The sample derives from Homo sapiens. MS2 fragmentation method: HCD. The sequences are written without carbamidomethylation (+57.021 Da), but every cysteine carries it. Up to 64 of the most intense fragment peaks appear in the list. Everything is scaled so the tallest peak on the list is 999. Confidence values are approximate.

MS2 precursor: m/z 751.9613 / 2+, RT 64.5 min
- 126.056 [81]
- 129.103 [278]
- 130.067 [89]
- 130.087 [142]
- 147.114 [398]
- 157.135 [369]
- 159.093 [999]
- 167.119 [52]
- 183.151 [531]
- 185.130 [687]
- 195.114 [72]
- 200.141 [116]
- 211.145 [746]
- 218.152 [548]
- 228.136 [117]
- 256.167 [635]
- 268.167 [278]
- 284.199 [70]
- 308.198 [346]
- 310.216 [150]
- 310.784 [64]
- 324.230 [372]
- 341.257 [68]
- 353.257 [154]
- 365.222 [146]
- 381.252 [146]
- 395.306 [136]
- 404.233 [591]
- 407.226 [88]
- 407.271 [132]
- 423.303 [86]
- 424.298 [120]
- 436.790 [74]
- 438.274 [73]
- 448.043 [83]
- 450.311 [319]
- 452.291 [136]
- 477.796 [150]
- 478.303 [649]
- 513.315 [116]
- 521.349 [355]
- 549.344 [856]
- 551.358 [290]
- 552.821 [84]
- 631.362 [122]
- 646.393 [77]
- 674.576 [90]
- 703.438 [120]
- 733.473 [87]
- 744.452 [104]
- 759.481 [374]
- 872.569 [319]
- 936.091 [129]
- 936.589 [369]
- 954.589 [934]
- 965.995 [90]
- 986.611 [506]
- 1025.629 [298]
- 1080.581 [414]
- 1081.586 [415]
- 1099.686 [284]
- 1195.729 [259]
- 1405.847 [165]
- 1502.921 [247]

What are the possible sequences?
PPLGLAPLLNLWAK
Confidence: confident

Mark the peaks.
129.103 -> y1-H2O, 130.087 -> y1-NH3, 147.114 -> y1, 157.135 -> internal-LA-CO, 159.093 -> W immonium, 167.119 -> a2, 183.151 -> internal-PL-CO, 185.130 -> internal-LA, 195.114 -> b2, 200.141 -> y2-H2O, 211.145 -> internal-PL, 218.152 -> y2, 228.136 -> internal-LN, 268.167 -> internal-PLG, 284.199 -> internal-LGL, 308.198 -> b3, 324.230 -> internal-PLL, 365.222 -> b4, 381.252 -> internal-PLGL, 404.233 -> y3, 438.274 -> internal-PLLN, 450.311 -> a5, 452.291 -> internal-PLGLA, 477.796 -> y8++, 478.303 -> b5, 513.315 -> y9++, 521.349 -> a6, 549.344 -> b6, 551.358 -> internal-PLLNL, 631.362 -> y5, 646.393 -> b7, 703.438 -> y13++, 744.452 -> y6, 759.481 -> b8, 872.569 -> b9, 954.589 -> y8, 986.611 -> b10, 1025.629 -> y9, 1099.686 -> b11, 1195.729 -> y11, 1502.921 -> precursor

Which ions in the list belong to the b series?
b2, b3, b4, b5, b6, b7, b8, b9, b10 and b11.

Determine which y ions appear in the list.
y1, y2, y3, y5, y6, y8, y9, y11 and y13.

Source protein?
Sex hormone-binding globulin (SHBG, P04278), residues 329 to 342.